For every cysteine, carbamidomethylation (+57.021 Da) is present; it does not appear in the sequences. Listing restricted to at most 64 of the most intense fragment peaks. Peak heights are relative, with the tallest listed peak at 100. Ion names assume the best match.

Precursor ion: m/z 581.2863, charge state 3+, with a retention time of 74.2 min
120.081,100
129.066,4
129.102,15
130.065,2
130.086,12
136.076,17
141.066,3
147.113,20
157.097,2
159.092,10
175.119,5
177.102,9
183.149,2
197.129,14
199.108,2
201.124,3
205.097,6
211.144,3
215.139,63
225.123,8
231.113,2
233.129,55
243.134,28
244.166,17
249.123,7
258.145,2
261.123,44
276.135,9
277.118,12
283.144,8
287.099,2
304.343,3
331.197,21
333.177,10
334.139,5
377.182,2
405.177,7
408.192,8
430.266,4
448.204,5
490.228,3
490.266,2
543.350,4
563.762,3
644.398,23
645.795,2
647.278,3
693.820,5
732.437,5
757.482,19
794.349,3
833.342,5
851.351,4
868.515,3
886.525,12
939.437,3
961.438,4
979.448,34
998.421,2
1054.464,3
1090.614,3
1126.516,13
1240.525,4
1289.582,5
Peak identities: 120.081 = imm F; 129.102 = y1-H2O; 130.086 = y1-NH3; 136.076 = imm Y; 147.113 = y1; 183.149 = int LP-CO; 211.144 = int LP; 215.139 = a2; 225.123 = b2-H2O; 233.129 = int PY-CO; 243.134 = b2; 258.145 = y2-H2O; 261.123 = int PY; 333.177 = y3; 408.192 = int PYF; 448.204 = y4; 490.228 = y8 2+; 563.762 = y9 2+; 647.278 = int PYRDD; 693.820 = y11 2+; 961.438 = y8-H2O; 979.448 = y8; 1126.516 = y9; 1289.582 = y10
Best hit: ELLPYFPYRDDGEK
Confidence in the match: secure
Chemical formula: C81H116N18O25
Calculated mass: 1740.8359 Da
Error: +0.7 ppm
Bonds covered: 8 of 13
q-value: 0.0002
Order not shown by the fragments: E1-L2, P7-D10, G12-E13
Further peaks fit a co-eluting peptide: AGFEITLVSPK, 2+, precursor 581.33. Ions: 129.066 = b2; 244.166 = y2; 276.135 = b3; 331.197 = y3; 405.177 = b4; 430.266 = y4; 543.350 = y5; 644.398 = y6; 757.482 = y7; 886.525 = y8; 1090.614 = y10

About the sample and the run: Protease: trypsin. Instrument: Q Exactive.